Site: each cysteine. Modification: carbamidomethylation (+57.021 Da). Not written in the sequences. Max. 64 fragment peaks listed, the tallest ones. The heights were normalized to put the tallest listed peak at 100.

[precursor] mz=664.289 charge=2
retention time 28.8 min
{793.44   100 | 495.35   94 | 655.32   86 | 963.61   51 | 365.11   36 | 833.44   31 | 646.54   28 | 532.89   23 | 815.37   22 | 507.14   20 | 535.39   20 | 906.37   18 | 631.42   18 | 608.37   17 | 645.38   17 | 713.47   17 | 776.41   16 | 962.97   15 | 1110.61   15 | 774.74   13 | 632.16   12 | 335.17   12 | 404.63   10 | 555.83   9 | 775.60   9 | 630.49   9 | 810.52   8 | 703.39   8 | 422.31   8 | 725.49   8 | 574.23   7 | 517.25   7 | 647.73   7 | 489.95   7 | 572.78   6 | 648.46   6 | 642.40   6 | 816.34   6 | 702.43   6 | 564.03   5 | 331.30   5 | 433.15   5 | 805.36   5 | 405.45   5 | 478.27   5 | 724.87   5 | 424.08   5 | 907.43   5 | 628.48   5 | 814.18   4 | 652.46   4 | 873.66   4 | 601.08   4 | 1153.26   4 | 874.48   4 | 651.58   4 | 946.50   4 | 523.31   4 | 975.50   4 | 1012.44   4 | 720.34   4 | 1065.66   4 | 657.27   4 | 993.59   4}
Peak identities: 335.17 [y2], 365.11 [b3], 422.31 [b4], 478.27 [y3-NH3], 495.35 [y3], 517.25 [b5-H2O], 535.39 [b5], 555.83 [y9++], 608.37 [y4], 645.38 [b6-H2O], 655.32 [parent-H2O++], 702.43 [b7-H2O], 703.39 [b7-NH3], 720.34 [b7], 776.41 [y6-NH3], 793.44 [y6], 815.37 [b8-H2O], 833.44 [b8], 906.37 [y7], 907.43 [y7 M+1], 946.50 [y8-NH3], 963.61 [y8], 975.50 [b9-H2O], 993.59 [b9], 1110.61 [y9]
Ranking: {"CGFGLQGICCR": 0.99}
Elemental formula: C53H86N18O16S3 | Bonds covered: 7 of 10 | Measured neutral mass: 1326.563 Da | Order not shown by the fragments: C1-G2, Q6-G7, C10-R11

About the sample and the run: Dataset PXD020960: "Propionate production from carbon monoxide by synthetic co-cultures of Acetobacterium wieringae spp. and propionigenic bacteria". Organisms in this study: Acetobacterium wieringae and Anaerotignum neopropionicum DSM 3847. Conditions of this sample: strain: Acetobacterium wieringae strain JM + Anaerotignum neopropionicum DSM 3847; material: cell pellet; treatment: carbon monoxide with 20 mM acetate; medium: basal medium with 1 mM formate, 0.1 g/L yeast extract, 20 mM acetate, CO/N2/CO2 (50:30:20) headspace; time: day 4; extract: SDS lysate, in-gel trypsin digest; fraction: gel slice 1. The proteins had been digested by trypsin. Acquisition details: instrument LTQ Orbitrap, fragmentation CID. Fragments were measured at unit resolution, so match them within 0.5 m/z.